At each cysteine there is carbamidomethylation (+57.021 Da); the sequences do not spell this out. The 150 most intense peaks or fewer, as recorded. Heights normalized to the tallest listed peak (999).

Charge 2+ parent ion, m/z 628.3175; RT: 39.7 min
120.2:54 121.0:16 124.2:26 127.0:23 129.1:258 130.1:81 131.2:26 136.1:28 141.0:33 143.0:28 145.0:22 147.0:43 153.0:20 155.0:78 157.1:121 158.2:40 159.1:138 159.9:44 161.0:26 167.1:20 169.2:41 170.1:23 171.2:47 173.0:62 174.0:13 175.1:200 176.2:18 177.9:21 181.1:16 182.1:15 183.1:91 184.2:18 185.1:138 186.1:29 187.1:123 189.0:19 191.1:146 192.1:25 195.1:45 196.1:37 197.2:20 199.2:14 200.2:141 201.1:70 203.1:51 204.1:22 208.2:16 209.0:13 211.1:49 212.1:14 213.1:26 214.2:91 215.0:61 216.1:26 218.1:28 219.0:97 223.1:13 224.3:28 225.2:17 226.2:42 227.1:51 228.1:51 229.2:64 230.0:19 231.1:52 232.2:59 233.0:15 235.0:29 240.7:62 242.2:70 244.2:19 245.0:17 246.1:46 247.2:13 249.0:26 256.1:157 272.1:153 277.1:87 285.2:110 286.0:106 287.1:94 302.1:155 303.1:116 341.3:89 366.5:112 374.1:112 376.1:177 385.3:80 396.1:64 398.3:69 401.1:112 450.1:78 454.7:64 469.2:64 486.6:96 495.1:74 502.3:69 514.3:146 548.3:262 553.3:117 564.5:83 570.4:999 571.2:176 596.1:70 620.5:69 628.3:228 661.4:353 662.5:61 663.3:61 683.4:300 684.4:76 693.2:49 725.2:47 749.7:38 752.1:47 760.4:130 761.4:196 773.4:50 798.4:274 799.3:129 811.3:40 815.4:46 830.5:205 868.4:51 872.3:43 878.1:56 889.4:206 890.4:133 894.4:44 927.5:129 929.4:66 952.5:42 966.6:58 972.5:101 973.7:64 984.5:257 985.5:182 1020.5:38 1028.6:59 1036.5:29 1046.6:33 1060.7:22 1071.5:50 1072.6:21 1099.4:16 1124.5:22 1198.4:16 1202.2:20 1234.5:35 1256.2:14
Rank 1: GDVGEDIPAVQR
Estimated confidence: 99%
PTMs: none
Formula: C52H86N16O20
Bond coverage: 7 of 11
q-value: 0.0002
Measured neutral mass: 1254.620 Da
Annotated peaks: 175.1 = y1 | 570.4 = y5 | 683.4 = y6 | 798.4 = y7 | 927.5 = y8 | 984.5 = y9 | 173.0 = b2 | 272.1 = b3 | 157.1 = y1-H2O | 285.2 = y2-H2O | 385.3 = y3-NH3 | 553.3 = y5-NH3 | 155.0 = b2-H2O | 145.0 = a2 | 571.2 = y5+i | 684.4 = y6+i | 799.3 = y7+i | 985.5 = y9+i

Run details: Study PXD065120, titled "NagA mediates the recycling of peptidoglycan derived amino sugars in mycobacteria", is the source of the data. In terms of species, the sample is from Mycolicibacterium smegmatis. Sample details: material: whole cells; medium: Middlebrook 7H9; time: mid-exponential phase (OD600 0.8); genotype: nagA deletion mutant. The protease here was trypsin. Spectrometer: Orbitrap Fusion. The fragment scans are low resolution (about ±0.5 m/z).